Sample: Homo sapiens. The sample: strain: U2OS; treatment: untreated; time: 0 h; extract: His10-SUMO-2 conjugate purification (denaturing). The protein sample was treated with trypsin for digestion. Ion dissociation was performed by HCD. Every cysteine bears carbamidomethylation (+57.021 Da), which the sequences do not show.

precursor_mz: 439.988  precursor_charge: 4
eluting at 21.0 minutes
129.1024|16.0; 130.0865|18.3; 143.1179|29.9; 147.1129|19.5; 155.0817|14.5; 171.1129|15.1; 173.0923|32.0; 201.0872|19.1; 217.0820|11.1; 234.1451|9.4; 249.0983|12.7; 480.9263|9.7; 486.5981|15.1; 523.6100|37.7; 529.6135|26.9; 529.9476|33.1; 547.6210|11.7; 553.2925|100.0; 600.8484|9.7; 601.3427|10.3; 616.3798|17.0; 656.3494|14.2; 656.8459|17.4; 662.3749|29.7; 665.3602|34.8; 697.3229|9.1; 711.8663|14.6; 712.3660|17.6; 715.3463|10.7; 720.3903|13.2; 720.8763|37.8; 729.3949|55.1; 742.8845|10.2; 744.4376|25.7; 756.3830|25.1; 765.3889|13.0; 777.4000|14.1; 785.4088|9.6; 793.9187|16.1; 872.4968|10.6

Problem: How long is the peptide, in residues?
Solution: 15 residues.

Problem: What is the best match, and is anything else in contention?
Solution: VAEQERTAQQLRAEK
Confidence in the match: high
Close rivals: nothing close

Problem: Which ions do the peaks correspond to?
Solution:
y1 147.1129
y5 616.3798
y6 744.4376
y7 872.4968
y10++ 600.8484
y11++ 665.3602
y12++ 729.3949
y12+++ 486.5981
y13++ 793.9187
y13+++ 529.6135
y14+++ 553.2925
b2 171.1129
y1-H2O 129.1024
y1-NH3 130.0865
y11-NH3++ 656.8459
y12-H2O++ 720.3903
y12-NH3++ 720.8763
y13-NH3++ 785.4088
a2 143.1179
int(TA-H2O) 155.0817
int(TA) 173.0923
int(AE) 201.0872
y13+++ 13C 529.9476

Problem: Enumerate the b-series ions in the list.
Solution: b2.

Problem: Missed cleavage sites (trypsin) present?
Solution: The chain stayed uncut after R6 and R12, which makes 2.